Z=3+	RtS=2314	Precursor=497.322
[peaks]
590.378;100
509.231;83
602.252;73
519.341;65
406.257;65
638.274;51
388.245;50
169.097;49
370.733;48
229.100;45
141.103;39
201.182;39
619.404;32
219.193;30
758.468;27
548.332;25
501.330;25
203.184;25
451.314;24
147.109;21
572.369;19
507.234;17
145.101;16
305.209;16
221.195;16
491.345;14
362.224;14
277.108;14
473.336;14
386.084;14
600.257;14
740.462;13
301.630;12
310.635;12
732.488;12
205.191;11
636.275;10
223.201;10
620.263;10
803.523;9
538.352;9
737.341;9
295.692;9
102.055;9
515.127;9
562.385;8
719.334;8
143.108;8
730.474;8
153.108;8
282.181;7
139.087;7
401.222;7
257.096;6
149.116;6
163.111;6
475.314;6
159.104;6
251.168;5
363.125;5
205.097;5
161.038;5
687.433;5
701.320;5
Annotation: 451.314 y1, 619.404 y3, 732.488 y4, 803.523 y5, 406.257 b1, 519.341 b2, 590.378 b3, 687.433 b4, 758.468 b5, 501.330 b2-H2O, 572.369 b3-H2O, 740.462 b5-H2O, 491.345 a2, 562.385 a3, 730.474 a5, 282.181 int(IAP), 305.209 whole tag
Top hit: (itraq8)-TIAPALVS(-h2o)K(itraq8)
P(correct): 80%
Other possibilities: something else (20%)

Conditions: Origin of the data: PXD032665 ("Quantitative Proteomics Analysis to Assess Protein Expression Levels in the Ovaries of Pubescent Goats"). This one is from Capra hircus. Sample conditions: strain: Anhui white goat; material: ovary; itraq mix: prepubertal and pubertal ovaries. Enzyme: trypsin. The mass spectrometer used for acquisition was Q Exactive HF.